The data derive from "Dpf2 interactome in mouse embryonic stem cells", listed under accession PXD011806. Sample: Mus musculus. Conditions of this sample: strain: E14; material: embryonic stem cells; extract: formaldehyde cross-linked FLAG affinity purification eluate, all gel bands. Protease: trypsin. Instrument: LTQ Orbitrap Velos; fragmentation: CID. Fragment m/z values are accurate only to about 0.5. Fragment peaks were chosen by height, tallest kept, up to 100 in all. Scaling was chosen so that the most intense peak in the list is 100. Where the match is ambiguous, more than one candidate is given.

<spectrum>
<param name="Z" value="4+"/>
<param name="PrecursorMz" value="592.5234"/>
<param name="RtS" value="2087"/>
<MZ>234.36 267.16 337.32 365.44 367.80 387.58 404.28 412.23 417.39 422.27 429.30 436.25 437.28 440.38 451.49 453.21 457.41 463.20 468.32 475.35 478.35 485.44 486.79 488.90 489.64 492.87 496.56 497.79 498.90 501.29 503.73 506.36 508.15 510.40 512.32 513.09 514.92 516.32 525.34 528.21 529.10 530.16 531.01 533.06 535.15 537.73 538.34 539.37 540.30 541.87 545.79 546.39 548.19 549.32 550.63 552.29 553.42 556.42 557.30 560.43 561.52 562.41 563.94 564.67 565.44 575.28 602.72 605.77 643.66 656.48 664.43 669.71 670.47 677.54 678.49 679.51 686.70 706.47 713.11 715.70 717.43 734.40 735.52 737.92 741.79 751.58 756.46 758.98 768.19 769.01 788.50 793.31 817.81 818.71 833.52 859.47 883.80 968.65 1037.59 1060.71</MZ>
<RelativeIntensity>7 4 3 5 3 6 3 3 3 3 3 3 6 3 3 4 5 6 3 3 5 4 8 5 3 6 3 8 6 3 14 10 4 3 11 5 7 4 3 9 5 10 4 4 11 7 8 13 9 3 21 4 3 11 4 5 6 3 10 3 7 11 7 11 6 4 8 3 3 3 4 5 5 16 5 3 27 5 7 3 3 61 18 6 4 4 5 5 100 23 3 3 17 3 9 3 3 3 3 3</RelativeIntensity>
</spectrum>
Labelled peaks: none made
Peptide call: none found
Precursor neutral mass: 2366.064 Da